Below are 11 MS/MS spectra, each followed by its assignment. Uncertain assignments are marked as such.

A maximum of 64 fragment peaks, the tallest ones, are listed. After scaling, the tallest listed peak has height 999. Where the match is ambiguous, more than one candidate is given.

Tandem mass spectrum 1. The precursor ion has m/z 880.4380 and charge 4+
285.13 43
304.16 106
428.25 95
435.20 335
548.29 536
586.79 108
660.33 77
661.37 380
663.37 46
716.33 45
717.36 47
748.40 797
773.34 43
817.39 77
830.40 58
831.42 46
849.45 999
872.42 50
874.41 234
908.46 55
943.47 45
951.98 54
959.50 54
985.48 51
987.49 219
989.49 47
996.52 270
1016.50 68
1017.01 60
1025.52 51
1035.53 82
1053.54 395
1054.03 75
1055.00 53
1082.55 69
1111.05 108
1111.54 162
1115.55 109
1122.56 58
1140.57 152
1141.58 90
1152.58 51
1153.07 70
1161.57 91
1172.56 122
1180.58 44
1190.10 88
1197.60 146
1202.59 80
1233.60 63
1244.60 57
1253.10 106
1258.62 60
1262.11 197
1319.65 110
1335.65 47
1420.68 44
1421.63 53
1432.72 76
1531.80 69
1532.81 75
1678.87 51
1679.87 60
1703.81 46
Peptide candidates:
- KLAEQ[Ammonia-loss]C[Propionamide]GGLQGFLIFRSFGGGTGSGFTSLLMER (0.15)
- KLAEQC[Propionamide]GGLQ[Ammonia-loss]GFLIFRSFGGGTGSGFTSLLMER (0.15)
Localization is not certain.
Fragment assignments, taking the likeliest candidate: y_2 at 304.16 | y_3 at 435.20 | y_4 at 548.29 | y_5 at 661.37 | y_6 at 748.40 | y_7-H2O at 831.42 | y_7 at 849.45 | b_16++ at 908.46 | b_17-NH3++ at 943.47 | y_28+++ at 989.49 | y_8 at 996.52 | b_18-NH3++ at 1017.01 | b_18++ at 1025.52 | y_9-H2O at 1035.53 | y_9 at 1053.54 | b_19++ at 1054.03 | b_10 at 1082.55 | b_21++ at 1111.05 | b_21++ M+1 at 1111.54 | b_32+++ at 1115.55 | y_10-H2O at 1122.56 | y_10 at 1140.57 | b_22-H2O++ at 1152.58 | b_22-NH3++ at 1153.07 | b_22++ at 1161.57 | y_11-NH3 at 1180.58 | b_23++ at 1190.10 | y_11 at 1197.60 | b_24++ at 1233.60 | b_25-H2O++ at 1253.10 | b_25++ at 1262.11 | b_26++ at 1335.65 | b_28-H2O++ at 1420.68 | y_17 at 1703.81

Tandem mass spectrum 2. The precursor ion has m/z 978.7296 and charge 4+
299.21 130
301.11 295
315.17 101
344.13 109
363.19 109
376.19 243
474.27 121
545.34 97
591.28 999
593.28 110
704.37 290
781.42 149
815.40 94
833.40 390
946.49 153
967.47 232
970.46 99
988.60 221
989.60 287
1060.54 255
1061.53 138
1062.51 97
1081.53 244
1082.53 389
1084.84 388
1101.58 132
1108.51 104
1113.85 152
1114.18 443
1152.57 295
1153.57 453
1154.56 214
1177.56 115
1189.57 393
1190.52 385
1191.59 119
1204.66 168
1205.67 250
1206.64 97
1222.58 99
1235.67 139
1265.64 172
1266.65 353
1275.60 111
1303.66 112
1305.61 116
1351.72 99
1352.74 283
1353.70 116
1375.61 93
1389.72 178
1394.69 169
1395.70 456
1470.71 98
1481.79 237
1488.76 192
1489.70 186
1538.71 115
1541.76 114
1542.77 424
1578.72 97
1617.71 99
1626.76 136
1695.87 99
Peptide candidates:
- VFVGGLSPDTSEEQIKEYFGAFGEIENIELPMDTK, carrying a sodium ion in place of a proton (+21.982 Da) at an undetermined site (0.40)
Fragment assignments: internal-GGLS at 315.17 | y_3 at 363.19 | y_5 at 591.28 | y_6 at 704.37 | y_7-H2O at 815.40 | y_7 at 833.40 | y_8 at 946.49 | b_11 at 1060.54 | y_28+++ at 1084.84 | y_29+++ at 1113.85 | y_29+++ M+1 at 1114.18 | b_12 at 1189.57 | y_33+++ at 1222.58 | b_24++ at 1305.61 | y_13-H2O at 1470.71 | b_15-H2O at 1541.76 | y_28++ at 1626.76

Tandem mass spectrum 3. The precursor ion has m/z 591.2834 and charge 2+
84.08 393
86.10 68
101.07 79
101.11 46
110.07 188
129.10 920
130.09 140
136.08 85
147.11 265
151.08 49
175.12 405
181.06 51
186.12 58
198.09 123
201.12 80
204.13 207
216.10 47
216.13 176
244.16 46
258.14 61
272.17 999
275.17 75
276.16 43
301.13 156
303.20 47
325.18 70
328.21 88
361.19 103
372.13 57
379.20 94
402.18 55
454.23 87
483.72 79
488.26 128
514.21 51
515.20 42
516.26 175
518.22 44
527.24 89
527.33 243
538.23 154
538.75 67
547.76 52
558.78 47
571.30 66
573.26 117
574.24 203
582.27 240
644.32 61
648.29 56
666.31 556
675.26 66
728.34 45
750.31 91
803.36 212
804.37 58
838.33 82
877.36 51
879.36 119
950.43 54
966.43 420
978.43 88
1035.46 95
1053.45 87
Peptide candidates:
- SKYHPDEVGK plus a sodium ion in place of a proton (+21.982 Da), site not determined (0.90)
Fragment assignments: imm. K-NH3 at 84.08 | imm. K at 101.11 | imm. H at 110.07 | y_1-H2O at 129.10 | y_1-NH3 at 130.09 | imm. Y at 136.08 | y_1 at 147.11 | y_2-H2O at 186.12 | y_2 at 204.13 | b_2 at 216.13 | y_3 at 303.20 | b_3-H2O at 361.19 | b_3 at 379.20 | y_7++ at 402.18 | y_4 at 454.23 | y_8++ at 483.72 | a_4 at 488.26 | b_4 at 516.26 | b_9++ at 518.22 | y_9++ at 547.76 | precursor-H2O++ at 582.27 | y_6-H2O at 648.29 | y_6 at 666.31 | b_6 at 728.34 | y_7 at 803.36 | b_7 at 879.36 | y_8 at 966.43 | b_8 at 978.43 | b_9 at 1035.46

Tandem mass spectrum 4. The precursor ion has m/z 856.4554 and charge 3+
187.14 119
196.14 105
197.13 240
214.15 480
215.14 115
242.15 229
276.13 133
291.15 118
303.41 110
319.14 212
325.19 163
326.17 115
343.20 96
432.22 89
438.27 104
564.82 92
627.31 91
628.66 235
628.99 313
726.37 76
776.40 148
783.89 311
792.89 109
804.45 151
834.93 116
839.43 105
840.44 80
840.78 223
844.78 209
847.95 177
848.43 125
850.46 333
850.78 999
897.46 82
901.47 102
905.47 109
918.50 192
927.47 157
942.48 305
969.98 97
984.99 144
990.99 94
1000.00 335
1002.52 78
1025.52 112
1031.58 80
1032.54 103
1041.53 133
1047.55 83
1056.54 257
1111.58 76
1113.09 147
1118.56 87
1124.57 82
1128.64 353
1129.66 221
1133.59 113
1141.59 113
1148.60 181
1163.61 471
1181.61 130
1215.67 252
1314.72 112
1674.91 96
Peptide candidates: unknown

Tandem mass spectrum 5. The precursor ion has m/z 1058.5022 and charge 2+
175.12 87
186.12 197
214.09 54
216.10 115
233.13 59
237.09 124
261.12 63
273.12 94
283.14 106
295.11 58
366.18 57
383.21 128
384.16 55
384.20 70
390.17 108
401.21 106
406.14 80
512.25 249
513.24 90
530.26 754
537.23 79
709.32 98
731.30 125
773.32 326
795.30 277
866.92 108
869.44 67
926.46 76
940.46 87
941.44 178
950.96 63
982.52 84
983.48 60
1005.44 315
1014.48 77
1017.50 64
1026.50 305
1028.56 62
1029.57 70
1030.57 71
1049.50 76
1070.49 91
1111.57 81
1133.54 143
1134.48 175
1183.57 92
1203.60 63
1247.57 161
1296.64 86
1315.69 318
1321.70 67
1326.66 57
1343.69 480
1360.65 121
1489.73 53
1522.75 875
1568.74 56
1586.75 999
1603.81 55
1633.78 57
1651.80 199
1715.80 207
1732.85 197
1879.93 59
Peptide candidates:
- TNGKEPELLEPIPYEFM[Oxidation]A, carrying a sodium ion in place of a proton (+21.982 Da) at an undetermined site (0.90)
Fragment assignments: internal-GK at 186.12 | b_2 at 216.10 | internal-PY-CO at 233.13 | y_2 at 237.09 | internal-PY at 261.12 | b_3 at 273.12 | internal-FM[Oxidation] at 295.11 | b_4-H2O at 383.21 | y_3 at 384.16 | b_4 at 401.21 | b_5-H2O at 512.25 | b_5-NH3 at 513.24 | b_5 at 530.26 | y_6-CH4SO at 731.30 | y_6 at 795.30 | b_15++ at 866.92 | b_8 at 869.44 | b_16++ at 940.46 | y_8-CH4SO at 941.44 | y_16++ at 950.96 | b_9 at 982.52 | y_8 at 1005.44 | precursor-CH4SO++ at 1026.50 | precursor-H2O++ at 1049.50 | b_10 at 1111.57 | y_9 at 1134.48 | y_10-CH4SO at 1183.57 | y_10 at 1247.57 | b_12 at 1321.70 | y_11 at 1360.65 | y_13-CH4SO at 1522.75 | y_13-H2O at 1568.74 | y_13 at 1586.75 | y_14-CH4SO at 1651.80 | y_14 at 1715.80 | b_15 at 1732.85 | b_16 at 1879.93

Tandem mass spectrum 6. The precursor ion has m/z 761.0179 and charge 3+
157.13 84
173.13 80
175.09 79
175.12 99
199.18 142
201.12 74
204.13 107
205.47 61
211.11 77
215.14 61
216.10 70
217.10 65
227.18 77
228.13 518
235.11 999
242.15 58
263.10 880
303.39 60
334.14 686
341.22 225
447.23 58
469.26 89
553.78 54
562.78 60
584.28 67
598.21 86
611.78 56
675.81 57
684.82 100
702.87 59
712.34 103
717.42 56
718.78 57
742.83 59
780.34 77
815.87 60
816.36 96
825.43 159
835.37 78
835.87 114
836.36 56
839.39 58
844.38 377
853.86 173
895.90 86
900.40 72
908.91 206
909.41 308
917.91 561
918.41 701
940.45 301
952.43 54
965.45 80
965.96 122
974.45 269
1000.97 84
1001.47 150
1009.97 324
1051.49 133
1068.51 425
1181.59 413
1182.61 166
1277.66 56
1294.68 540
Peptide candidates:
- DFAIFGFDEDLQQEGTLLGK with a calcium ion in place of two protons (+37.947 Da); the site is not settled (0.40)
Fragment assignments: internal-LL-CO at 199.18 | y_2 at 204.13 | internal-TL at 215.14 | internal-LL at 227.18 | a_2 at 235.11 | internal-LQ at 242.15 | b_2 at 263.10 | b_3 at 334.14 | b_4 at 447.23 | y_11-NH3++ at 611.78 | y_12-H2O++ at 675.81 | y_12++ at 684.82 | y_7 at 717.42 | y_14++ at 815.87 | y_15-H2O++ at 835.37 | y_15-NH3++ at 835.87 | y_15++ at 844.38 | y_16-H2O++ at 908.91 | y_16-NH3++ at 909.41 | y_16++ at 917.91 | y_16++ M+1 at 918.41 | y_17-H2O++ at 965.45 | y_17-H2O++ M+1 at 965.96 | y_17++ at 974.45 | y_18-H2O++ at 1000.97 | y_18-NH3++ at 1001.47 | y_18++ at 1009.97

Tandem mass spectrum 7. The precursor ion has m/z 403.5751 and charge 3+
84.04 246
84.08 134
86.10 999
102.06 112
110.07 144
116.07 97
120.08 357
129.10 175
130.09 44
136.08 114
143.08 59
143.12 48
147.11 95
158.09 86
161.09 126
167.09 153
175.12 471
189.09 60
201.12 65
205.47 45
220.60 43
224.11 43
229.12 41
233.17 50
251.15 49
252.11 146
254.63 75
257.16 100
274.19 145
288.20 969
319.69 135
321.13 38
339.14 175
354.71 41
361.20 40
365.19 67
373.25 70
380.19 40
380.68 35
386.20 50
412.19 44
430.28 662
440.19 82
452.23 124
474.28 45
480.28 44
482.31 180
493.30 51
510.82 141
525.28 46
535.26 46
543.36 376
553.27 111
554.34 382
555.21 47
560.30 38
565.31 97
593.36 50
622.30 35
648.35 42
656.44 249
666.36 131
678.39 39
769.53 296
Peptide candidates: unidentified

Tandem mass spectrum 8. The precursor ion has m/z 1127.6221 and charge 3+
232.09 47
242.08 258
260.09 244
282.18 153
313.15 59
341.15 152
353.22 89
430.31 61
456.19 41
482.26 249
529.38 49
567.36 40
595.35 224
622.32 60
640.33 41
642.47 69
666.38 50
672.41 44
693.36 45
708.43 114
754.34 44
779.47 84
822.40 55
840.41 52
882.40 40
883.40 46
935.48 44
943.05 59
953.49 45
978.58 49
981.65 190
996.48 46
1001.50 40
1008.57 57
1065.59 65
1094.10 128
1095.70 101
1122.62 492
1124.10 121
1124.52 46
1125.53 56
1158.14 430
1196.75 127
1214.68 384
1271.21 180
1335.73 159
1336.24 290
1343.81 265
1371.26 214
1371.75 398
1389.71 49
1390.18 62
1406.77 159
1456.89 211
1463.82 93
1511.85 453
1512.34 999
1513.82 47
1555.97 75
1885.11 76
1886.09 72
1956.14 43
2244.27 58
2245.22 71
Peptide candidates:
- DGSVPLAAEILAGGC[Propionamide]AGGSQVIFTNPLEIVK[Methyl]IR (0.75)
- DGSVPLAAEILAGGC[Propionamide]AGGSQVIFTNPLEIVKIR[Methyl] (0.10)
Localization is not certain.
Fragment assignments, taking the likeliest candidate: a_3 at 232.09 | b_3-H2O at 242.08 | b_3 at 260.09 | internal-PLA at 282.18 | internal-TNP at 313.15 | b_4-H2O at 341.15 | internal-PLAA at 353.22 | y_3 at 430.31 | internal-PLAAE at 482.26 | y_4 at 529.38 | internal-PLAAEI at 595.35 | b_7-H2O at 622.32 | b_7 at 640.33 | y_5 at 642.47 | y_11++ at 672.41 | b_8-H2O at 693.36 | b_9-H2O at 822.40 | b_9 at 840.41 | b_10-H2O at 935.48 | y_17++ at 943.05 | b_10 at 953.49 | y_18++ at 978.58 | y_8 at 981.65 | y_19++ at 1065.59 | y_20++ at 1094.10 | y_9 at 1095.70 | y_21++ at 1122.62 | y_22++ at 1158.14 | y_10 at 1196.75 | y_23++ at 1214.68 | y_24++ at 1271.21 | y_25++ at 1335.73 | y_25++ M+1 at 1336.24 | y_11 at 1343.81 | y_26++ at 1371.26 | y_26++ M+1 at 1371.75 | y_27++ at 1406.77 | y_12 at 1456.89 | y_29++ at 1511.85 | y_29++ M+1 at 1512.34 | y_13 at 1555.97 | y_17 at 1885.11 | y_18 at 1956.14

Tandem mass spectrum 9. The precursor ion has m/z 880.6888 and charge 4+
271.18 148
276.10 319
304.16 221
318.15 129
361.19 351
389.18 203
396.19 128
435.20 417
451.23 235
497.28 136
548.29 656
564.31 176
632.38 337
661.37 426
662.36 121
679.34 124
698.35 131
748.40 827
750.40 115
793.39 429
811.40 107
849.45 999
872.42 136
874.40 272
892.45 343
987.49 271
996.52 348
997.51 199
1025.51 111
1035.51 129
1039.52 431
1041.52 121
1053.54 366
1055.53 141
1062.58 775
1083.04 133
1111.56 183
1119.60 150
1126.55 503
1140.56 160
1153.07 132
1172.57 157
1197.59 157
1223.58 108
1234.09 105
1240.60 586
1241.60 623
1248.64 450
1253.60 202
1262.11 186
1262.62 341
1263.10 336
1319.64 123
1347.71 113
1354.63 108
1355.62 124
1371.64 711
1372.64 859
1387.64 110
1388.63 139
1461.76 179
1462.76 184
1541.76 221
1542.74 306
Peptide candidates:
- K[Methyl]LTDAC[Propionamide]SGLQGFLIFHSFGGGTGSGFTSLLMER (0.20)
- KLTD[Methyl]AC[Propionamide]SGLQGFLIFHSFGGGTGSGFTSLLMER (0.15)
Localization is not certain.
Fragment assignments, taking the likeliest candidate: y_2 at 304.16 | y_3 at 435.20 | y_4 at 548.29 | y_5 at 661.37 | y_6 at 748.40 | y_7 at 849.45 | y_8 at 996.52 | y_9 at 1053.54 | b_20++ at 1083.04 | b_21++ at 1111.56 | y_32+++ at 1126.55 | y_10 at 1140.56 | b_22-H2O++ at 1153.07 | y_22-NH3++ at 1172.57 | y_11 at 1197.59 | b_24++ at 1234.09 | b_25-H2O++ at 1253.60 | b_25++ at 1262.62

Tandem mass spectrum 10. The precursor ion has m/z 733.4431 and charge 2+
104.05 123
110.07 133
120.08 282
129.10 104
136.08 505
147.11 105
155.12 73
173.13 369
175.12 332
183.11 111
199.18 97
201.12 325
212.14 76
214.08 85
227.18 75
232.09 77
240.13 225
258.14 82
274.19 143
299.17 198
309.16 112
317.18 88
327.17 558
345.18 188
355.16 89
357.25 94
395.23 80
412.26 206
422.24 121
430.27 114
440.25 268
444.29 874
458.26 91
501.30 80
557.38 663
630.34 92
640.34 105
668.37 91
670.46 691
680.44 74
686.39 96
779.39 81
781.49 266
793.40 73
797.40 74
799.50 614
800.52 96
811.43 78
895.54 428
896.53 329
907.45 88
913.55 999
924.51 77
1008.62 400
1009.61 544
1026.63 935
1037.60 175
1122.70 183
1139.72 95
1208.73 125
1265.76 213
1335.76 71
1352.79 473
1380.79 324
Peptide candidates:
- ISGS[Dehydrated]ILNELIGLVR (0.90)
PTMs: dehydration on S4
Fragment assignments: a_2 at 173.13 | y_1 at 175.12 | b_2-H2O at 183.11 | internal-IL-CO at 199.18 | b_2 at 201.12 | internal-SGS[Dehydrated] at 214.08 | internal-IL at 227.18 | b_3-H2O at 240.13 | b_3 at 258.14 | y_2 at 274.19 | a_4 at 299.17 | b_4-H2O at 309.16 | b_4 at 327.17 | a_5 at 412.26 | b_5-H2O at 422.24 | b_5 at 440.25 | y_4 at 444.29 | y_5 at 557.38 | y_6 at 670.46 | b_8-NH3 at 779.39 | y_7-H2O at 781.49 | y_7 at 799.50 | y_8-H2O at 895.54 | y_8-NH3 at 896.53 | y_8 at 913.55 | y_9-H2O at 1008.62 | y_9-NH3 at 1009.61 | y_9 at 1026.63 | y_10-NH3 at 1122.70 | y_10 at 1139.72 | y_12 at 1265.76 | y_13-NH3 at 1335.76 | y_13 at 1352.79

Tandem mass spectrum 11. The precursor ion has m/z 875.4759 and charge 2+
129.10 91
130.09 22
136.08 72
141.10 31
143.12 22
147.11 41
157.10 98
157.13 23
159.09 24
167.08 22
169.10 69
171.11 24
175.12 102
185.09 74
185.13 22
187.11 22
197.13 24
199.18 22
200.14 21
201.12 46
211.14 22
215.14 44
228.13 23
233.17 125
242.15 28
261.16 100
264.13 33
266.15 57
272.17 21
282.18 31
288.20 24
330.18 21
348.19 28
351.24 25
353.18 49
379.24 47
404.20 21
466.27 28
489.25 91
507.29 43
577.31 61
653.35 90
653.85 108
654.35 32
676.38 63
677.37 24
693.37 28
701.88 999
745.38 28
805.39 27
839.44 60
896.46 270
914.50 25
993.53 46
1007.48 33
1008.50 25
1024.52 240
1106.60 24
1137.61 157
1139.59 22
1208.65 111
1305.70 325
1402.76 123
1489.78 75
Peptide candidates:
- FLSPPALQGYVAW[Dioxidation]LR (0.90)
PTMs: dioxidation on W13
Fragment assignments: imm. Y at 136.08 | internal-PA-CO at 141.10 | internal-VA-CO at 143.12 | internal-SP-CO at 157.10 | internal-AL-CO at 157.13 | imm. W at 159.09 | internal-SP-H2O at 167.08 | internal-PA at 169.10 | internal-VA at 171.11 | y_1 at 175.12 | internal-SP at 185.09 | internal-AL at 185.13 | internal-LS at 201.12 | a_2 at 233.17 | internal-LQ at 242.15 | b_2 at 261.16 | internal-PPA at 266.15 | internal-PAL at 282.18 | y_2 at 288.20 | b_3-H2O at 330.18 | b_3 at 348.19 | internal-SPPA at 353.18 | y_3-NH3 at 489.25 | internal-PPALQ at 507.29 | y_4 at 577.31 | y_11++ at 653.35 | y_11++ M+1 at 653.85 | y_5 at 676.38 | y_12-NH3++ at 693.37 | y_12++ at 701.88 | y_6 at 839.44 | y_7 at 896.46 | y_8 at 1024.52 | y_9 at 1137.61 | y_10 at 1208.65 | y_11 at 1305.70 | y_12 at 1402.76 | y_13 at 1489.78

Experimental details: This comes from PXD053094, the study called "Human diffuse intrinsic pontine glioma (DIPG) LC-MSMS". This sample is of Homo sapiens origin. The sample: material: anti-Flag immunoprecipitate from whole-cell lysate; extract: Flag affinity pull-down, SDS-PAGE gel bands. enzyme=trypsin. How were the spectra acquired? On Q Exactive HF, using HCD.